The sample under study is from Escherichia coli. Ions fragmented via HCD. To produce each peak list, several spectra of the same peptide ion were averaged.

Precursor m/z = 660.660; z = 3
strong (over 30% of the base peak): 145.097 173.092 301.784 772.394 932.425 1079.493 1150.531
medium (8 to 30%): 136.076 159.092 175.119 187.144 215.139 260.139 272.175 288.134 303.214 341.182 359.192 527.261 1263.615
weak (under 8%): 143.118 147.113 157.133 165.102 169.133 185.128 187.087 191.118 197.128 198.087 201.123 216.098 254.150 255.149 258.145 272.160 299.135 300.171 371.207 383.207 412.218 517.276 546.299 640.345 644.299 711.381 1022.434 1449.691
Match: TASGLTWLAFC(+57.02)PEQDRK, confident
Molecular formula: C87H134N24O27S
Monoisotopic mass: 1978.9571 Da
Intensity explained: 79%
Protein: DNA-binding transcriptional activator MhpR (mhpR, P77569)
Location: 146-162
Interpreted peaks: 145.097 = a2+; 147.113 = y1+; 157.133 = int(LA-CO); 159.092 = Imm-W; 173.092 = b2+; 185.128 = int(LA); 187.144 = int(LT-CO); 197.128 = int(LT-H2O); 198.087 = int(ASG-H2O); 215.139 = int(LT); 216.098 = int(ASG); 254.150 = int(GLT-H2O); 258.145 = int(SGL); 260.139 = int(TW-CO); 272.160 = int(GLT); 272.175 = int(WL-CO); 288.134 = int(TW); 299.135 = b4-H2O+; 300.171 = int(WL); 303.214 = y2+; 359.192 = int(SGLT); 371.207 = int(WLA); 412.218 = b5-H2O+; 546.299 = y4+; 772.394 = y6+; 932.425 = y7+; 1079.493 = y8+; 1150.531 = y9+; 1263.615 = y10+; 1449.691 = y11+